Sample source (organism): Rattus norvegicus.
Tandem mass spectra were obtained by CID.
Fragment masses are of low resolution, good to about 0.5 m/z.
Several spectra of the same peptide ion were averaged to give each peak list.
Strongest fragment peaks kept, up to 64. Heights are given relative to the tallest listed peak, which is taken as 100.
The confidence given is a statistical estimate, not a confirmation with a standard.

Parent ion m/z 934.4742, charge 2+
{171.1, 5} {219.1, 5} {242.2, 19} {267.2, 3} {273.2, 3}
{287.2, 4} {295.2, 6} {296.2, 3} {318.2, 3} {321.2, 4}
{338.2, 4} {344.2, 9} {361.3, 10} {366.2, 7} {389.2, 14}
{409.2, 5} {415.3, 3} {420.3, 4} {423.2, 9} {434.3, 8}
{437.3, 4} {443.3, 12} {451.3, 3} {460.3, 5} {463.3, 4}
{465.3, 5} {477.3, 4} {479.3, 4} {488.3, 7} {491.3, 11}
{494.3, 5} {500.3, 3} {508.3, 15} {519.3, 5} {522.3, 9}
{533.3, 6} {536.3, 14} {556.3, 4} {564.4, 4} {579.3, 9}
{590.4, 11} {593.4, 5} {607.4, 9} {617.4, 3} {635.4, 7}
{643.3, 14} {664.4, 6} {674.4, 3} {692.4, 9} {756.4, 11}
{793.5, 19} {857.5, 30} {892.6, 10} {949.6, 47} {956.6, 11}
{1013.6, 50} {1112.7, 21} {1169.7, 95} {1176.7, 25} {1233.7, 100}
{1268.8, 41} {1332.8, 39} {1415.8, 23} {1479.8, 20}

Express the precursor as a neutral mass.
Neutral mass = 2 × (m/z − 1.00728) = 1866.934 Da.

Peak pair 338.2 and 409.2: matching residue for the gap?
The gap is 71.0, which matches alanine (A), residue mass 71.0.

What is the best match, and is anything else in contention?
GLAFFVGYGVTLSM(ox)AYR
Chance of being right: 99%

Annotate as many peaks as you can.
b2 = 171.1; b3 = 242.2; y2-NH3 = 321.2; y2 = 338.2; a4 = 361.3; b4 = 389.2; y3 = 409.2; a5 = 508.3; b5-NH3 = 519.3; b5 = 536.3; y4 = 556.3; a6 = 607.4; b6 = 635.4; y5 = 643.3; a7 = 664.4; b7-H2O = 674.4; b7 = 692.4; y6 = 756.4; y7 = 857.5; y8 = 956.6; y9 = 1013.6; b11 = 1112.7; y10 = 1176.7; y11 = 1233.7; y12 = 1332.8; y13 = 1479.8

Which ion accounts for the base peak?
The peak at m/z 1233.7 comes from y11, that is, the last 11 residues (GYGVTLSMAYR), charge 1+.

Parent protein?
Microsomal glutathione S-transferase 1 (Mgst1, P08011), residues 131 to 147.